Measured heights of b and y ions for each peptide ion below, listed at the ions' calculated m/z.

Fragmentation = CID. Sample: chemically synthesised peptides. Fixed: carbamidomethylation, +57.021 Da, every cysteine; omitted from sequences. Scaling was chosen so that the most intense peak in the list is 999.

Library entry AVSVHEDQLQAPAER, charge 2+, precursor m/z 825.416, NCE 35
258.1448 -> 15 b3
304.1616 -> 14 y2
357.2133 -> 16 b4
375.1987 -> 17 y3
472.2514 -> 999 y4
490.2458 -> 7 b9++
494.2722 -> 177 b5
514.2620 -> 7 y9++
543.2885 -> 748 y5
554.2751 -> 5 b10++
623.3148 -> 267 b6
638.3200 -> 73 b12++
647.3127 -> 978 y11++
671.3471 -> 379 y6
673.8386 -> 2 b13++
696.8469 -> 214 y12++
738.3417 -> 333 b7
738.3599 -> 333 b14++
740.3630 -> 639 y13++
784.4312 -> 349 y7
789.8972 -> 76 y14++
866.4003 -> 194 b8
912.4897 -> 341 y8
979.4843 -> 291 b9
1027.5167 -> 603 y9
1107.5430 -> 650 b10
1156.5593 -> 767 y10
1178.5801 -> 931 b11
1275.6328 -> 22 b12
1293.6182 -> 563 y11
1346.6699 -> 34 b13
1392.6866 -> 16 y12
1475.7125 -> 143 b14
1479.7186 -> 41 y13

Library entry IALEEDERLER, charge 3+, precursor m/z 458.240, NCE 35
175.1190 -> 2 y1
185.1284 -> 73 b2
209.1264 -> 1 y3++
287.1770 -> 3 y4++
298.2125 -> 8 b3
304.1616 -> 1 y2
351.6983 -> 154 y5++
409.2118 -> 6 y6++
417.2456 -> 1 y3
427.2551 -> 6 b4
473.7331 -> 37 y7++
478.7378 -> 1 b8++
535.2798 -> 1 b9++
538.2543 -> 120 y8++
556.2977 -> 2 b5
573.3467 -> 1 y4
594.7964 -> 999 y9++
599.8011 -> 3 b10++
630.3149 -> 315 y10++
671.3246 -> 28 b6
702.3893 -> 2 y5
800.3672 -> 1 b7
817.4163 -> 1 y6
1198.5950 -> 1 b10

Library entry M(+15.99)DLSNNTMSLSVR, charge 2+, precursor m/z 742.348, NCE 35
263.0696 -> 115 b2
274.1874 -> 120 y2
361.2194 -> 999 y3
376.1537 -> 199 b3
397.2155 -> 16 y7++
454.2369 -> 12 y8++
463.1857 -> 71 b4
474.3035 -> 274 y4
511.2584 -> 26 y9++
554.7744 -> 52 y10++
561.3355 -> 834 y5
577.2286 -> 53 b5
611.3165 -> 187 y11++
668.8299 -> 91 y12++
691.2715 -> 121 b6
692.3760 -> 281 y6
792.3193 -> 72 b7
793.4236 -> 214 y7
907.4666 -> 252 y8
923.3597 -> 471 b8
1010.3918 -> 45 b9
1021.5095 -> 225 y9
1108.5415 -> 563 y10
1123.4758 -> 248 b10
1210.5078 -> 63 b11
1221.6256 -> 97 y11
1309.5763 -> 91 b12
1336.6526 -> 15 y12

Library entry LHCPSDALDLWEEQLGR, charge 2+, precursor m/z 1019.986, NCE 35
345.2245 -> 26 y3
411.1809 -> 380 b3
473.2831 -> 60 y4
508.2337 -> 2 b4
573.2829 -> 4 y9++
595.2657 -> 7 b5
602.3256 -> 105 y5
665.3435 -> 4 y11++
710.2927 -> 163 b6
719.3270 -> 4 b12++
731.3682 -> 201 y6
766.3730 -> 8 y13++
781.3298 -> 64 b7
814.8994 -> 20 y14++
894.9147 -> 955 y15++
917.4476 -> 279 y7
963.4442 -> 252 y16++
1009.4407 -> 167 b9
1030.5316 -> 369 y8
1122.5248 -> 121 b10
1145.5586 -> 271 y9
1258.6426 -> 159 y10
1308.6041 -> 102 b11
1329.6797 -> 394 y11
1437.6467 -> 63 b12
1444.7067 -> 54 y12
1531.7388 -> 51 y13
1566.6893 -> 40 b13
1628.7915 -> 999 y14
1694.7479 -> 22 b14
1788.8221 -> 369 y15
1807.8319 -> 31 b15
1864.8534 -> 13 b16

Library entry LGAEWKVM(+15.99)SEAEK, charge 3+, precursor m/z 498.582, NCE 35
147.1128 -> 6 y1
171.1128 -> 84 b2
174.0999 -> 1 y3++
242.1499 -> 38 b3
276.1554 -> 3 y2
282.1372 -> 4 y5++
343.1870 -> 24 b6++
347.1925 -> 15 y3
371.1925 -> 51 b4
392.7213 -> 11 b7++
405.1891 -> 18 y7++
466.2390 -> 20 b8++
469.2366 -> 65 y8++
509.7549 -> 1 b9++
557.2719 -> 19 b5
562.2762 -> 398 y9++
563.2672 -> 75 y5
574.2762 -> 9 b10++
609.7948 -> 13 b11++
626.7975 -> 234 y10++
662.3161 -> 707 y11++
674.3161 -> 12 b12++
685.3668 -> 9 b6
690.8268 -> 999 y12++
710.3026 -> 26 y6
784.4352 -> 5 b7
809.3710 -> 16 y7
931.4706 -> 2 b8
937.4659 -> 1 y8
1018.5026 -> 1 b9
1123.5452 -> 1 y9
1252.5878 -> 1 y10

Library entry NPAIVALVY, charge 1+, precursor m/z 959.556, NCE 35
281.1496 -> 1 y2
283.1401 -> 5 b3
394.2336 -> 1 y3
396.2242 -> 16 b4
465.2708 -> 1 y4
495.2926 -> 39 b5
564.3392 -> 5 y5
566.3297 -> 132 b6
677.4232 -> 3 y6
679.4138 -> 427 b7
748.4603 -> 1 y7
778.4822 -> 999 b8
845.5131 -> 4 y8

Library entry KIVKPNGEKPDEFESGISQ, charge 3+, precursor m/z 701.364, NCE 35
234.1084 -> 54 y2
235.1785 -> 7 b4++
242.1863 -> 1 b2
283.7049 -> 1 b5++
341.2547 -> 7 b3
347.1925 -> 2 y3
369.2371 -> 2 b7++
404.2140 -> 5 y4
469.3497 -> 10 b4
491.2460 -> 13 y5
497.8058 -> 14 b9++
546.3322 -> 4 b10++
603.8457 -> 21 b11++
618.7908 -> 5 y11++
620.2886 -> 11 y6
668.3670 -> 14 b12++
680.4454 -> 13 b6
683.3121 -> 17 y12++
711.8228 -> 1 y13++
737.4669 -> 2 b7
741.9012 -> 23 b13++
767.3570 -> 7 y7
806.4225 -> 89 b14++
817.3707 -> 8 y15++
849.9385 -> 52 b15++
866.5094 -> 12 b8
878.4492 -> 90 b16++
881.4182 -> 6 y16++
896.3996 -> 8 y8
930.9523 -> 17 y17++
934.9913 -> 999 b17++
978.5073 -> 448 b18++
987.4944 -> 93 y18++
994.6044 -> 9 b9
1011.4266 -> 1 y9
1091.6571 -> 3 b10
1108.4794 -> 9 y10
1206.6841 -> 2 b11
1236.5742 -> 2 y11
1335.7267 -> 1 b12
1422.6383 -> 1 y13
1482.7952 -> 1 b13
1611.8376 -> 1 b14
1633.7340 -> 1 y15

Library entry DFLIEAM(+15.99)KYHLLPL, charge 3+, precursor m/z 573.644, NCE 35
229.1547 -> 134 y2
263.1026 -> 37 b2
342.2387 -> 5 y3
376.1867 -> 26 b3
378.2262 -> 2 y6++
442.2737 -> 14 y7++
455.3228 -> 4 y4
489.2708 -> 19 b4
551.3099 -> 28 y9++
564.2757 -> 37 b9++
592.3817 -> 2 y5
615.8312 -> 32 y10++
618.3134 -> 6 b5
632.8052 -> 4 b10++
672.3732 -> 117 y11++
689.3472 -> 26 b11++
689.3505 -> 26 b6
728.9153 -> 276 y12++
745.8892 -> 999 b12++
755.4450 -> 4 y6
794.4156 -> 47 b13++
802.4495 -> 8 y13++
836.3859 -> 5 b7
883.5400 -> 1 y7
964.4808 -> 1 b8
1030.5754 -> 1 y8
1101.6125 -> 1 y9
1127.5442 -> 1 b9
1230.6552 -> 1 y10
1343.7391 -> 1 y11

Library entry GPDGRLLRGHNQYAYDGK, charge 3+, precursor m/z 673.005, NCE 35
204.1343 -> 44 y2
242.1192 -> 4 b5++
270.1085 -> 9 b3
277.1345 -> 2 y5++
319.1612 -> 38 y3
327.1299 -> 4 b4
355.2032 -> 10 b7++
433.2538 -> 15 b8++
461.7645 -> 11 b9++
482.2245 -> 25 y4
483.2310 -> 9 b5
530.2939 -> 17 b10++
548.2463 -> 6 y9++
553.2617 -> 22 y5
576.7571 -> 12 y10++
587.3154 -> 35 b11++
596.3151 -> 22 b6
651.3447 -> 142 b12++
654.8076 -> 31 y11++
709.3992 -> 18 b7
711.3497 -> 10 y12++
716.3250 -> 30 y6
732.8763 -> 27 b13++
767.8917 -> 25 y13++
768.3950 -> 124 b14++
844.3835 -> 18 y7
849.9266 -> 123 b15++
865.5002 -> 14 b8
874.4530 -> 19 y15++
907.4401 -> 999 b16++
922.5217 -> 16 b9
931.9664 -> 6 y16++
935.9508 -> 101 b17++
958.4265 -> 7 y8
980.4929 -> 1 y17++
1059.5807 -> 2 b10
1095.4854 -> 2 y9
1152.5068 -> 4 y10
1173.6235 -> 2 b11
1308.6080 -> 1 y11

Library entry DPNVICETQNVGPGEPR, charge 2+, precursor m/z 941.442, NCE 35
272.1717 -> 83 y2
327.1299 -> 25 b3
401.2143 -> 24 y3
413.2143 -> 1 y8++
426.1983 -> 109 b4
458.2358 -> 12 y4
477.2436 -> 1 y9++
539.2824 -> 105 b5
555.2885 -> 352 y5
592.2888 -> 1 y11++
612.3100 -> 999 y6
672.3041 -> 6 y12++
699.3130 -> 57 b6
711.3784 -> 155 y7
728.8461 -> 12 y13++
778.3803 -> 10 y14++
825.4213 -> 180 y8
828.3557 -> 89 b7
835.4017 -> 21 y15++
883.9282 -> 77 y16++
929.4033 -> 43 b8
953.4799 -> 70 y9
1054.5276 -> 123 y10
1057.4619 -> 92 b9
1171.5048 -> 92 b10
1183.5702 -> 94 y11
1270.5732 -> 609 b11
1327.5947 -> 222 b12
1343.6008 -> 325 y12
1424.6475 -> 6 b13
1456.6849 -> 219 y13
1481.6689 -> 23 b14
1555.7533 -> 21 y14
1610.7115 -> 154 b15
1669.7963 -> 2 y15
1707.7643 -> 5 b16

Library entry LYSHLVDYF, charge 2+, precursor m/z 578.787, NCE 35
166.0863 -> 78 y1
251.1264 -> 171 b4++
277.1547 -> 70 b2
329.1496 -> 303 y2
357.2027 -> 5 b6++
364.1867 -> 7 b3
397.1976 -> 2 y6++
414.7162 -> 27 b7++
440.7136 -> 2 y7++
444.1765 -> 117 y3
496.2478 -> 381 b8++
501.2456 -> 26 b4
522.2453 -> 13 y8++
543.2449 -> 41 y4
614.3297 -> 86 b5
656.3290 -> 17 y5
713.3981 -> 521 b6
793.3879 -> 14 y6
828.4250 -> 488 b7
880.4199 -> 202 y7
991.4883 -> 999 b8
1043.4833 -> 19 y8